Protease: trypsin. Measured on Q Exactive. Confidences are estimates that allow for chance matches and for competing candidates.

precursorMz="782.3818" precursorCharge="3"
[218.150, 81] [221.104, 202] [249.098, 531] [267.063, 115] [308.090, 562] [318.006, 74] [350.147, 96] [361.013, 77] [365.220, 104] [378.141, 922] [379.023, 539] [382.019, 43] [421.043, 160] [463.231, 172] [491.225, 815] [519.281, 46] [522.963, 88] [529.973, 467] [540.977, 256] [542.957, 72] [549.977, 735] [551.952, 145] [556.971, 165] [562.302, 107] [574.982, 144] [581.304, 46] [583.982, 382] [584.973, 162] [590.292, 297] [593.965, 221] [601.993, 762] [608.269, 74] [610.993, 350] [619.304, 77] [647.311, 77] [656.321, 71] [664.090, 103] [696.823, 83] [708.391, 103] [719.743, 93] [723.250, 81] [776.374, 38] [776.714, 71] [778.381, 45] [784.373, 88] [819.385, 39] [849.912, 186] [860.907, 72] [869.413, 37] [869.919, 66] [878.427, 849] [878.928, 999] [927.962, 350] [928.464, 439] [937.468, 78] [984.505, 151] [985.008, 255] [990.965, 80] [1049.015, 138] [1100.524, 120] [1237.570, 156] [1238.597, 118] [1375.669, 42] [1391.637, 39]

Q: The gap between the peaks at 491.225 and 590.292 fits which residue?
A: The gap amounts to 99.067; the matching residue is valine (V) at residue mass 99.068.

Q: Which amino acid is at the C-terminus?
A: Lysine [K].

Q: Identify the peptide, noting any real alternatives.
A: [Gln->pyro-Glu]-QHELVGPNLHHYNDTLEFAK (confident, 99%)

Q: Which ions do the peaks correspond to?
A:
218.150	y2
221.104	a2
249.098	b2
350.147	a3
365.220	y3
378.141	b3
463.231	a4
491.225	b4
562.302	a5
590.292	b5
619.304	y10^2
647.311	b6
708.391	y6
776.374	parent-18^3
776.714	parent-17^3
819.385	b14^2
849.912	y14^2
860.907	b15-18^2
869.413	y15-18^2
869.919	y15-17^2
878.427	y15^2
878.928	y15^2 iso1
927.962	y16^2
928.464	y16^2 iso1
937.468	y8
984.505	y17^2
985.008	y17^2 iso1
990.965	b17^2
1049.015	y18^2
1100.524	y9
1237.570	y10
1391.637	b12-17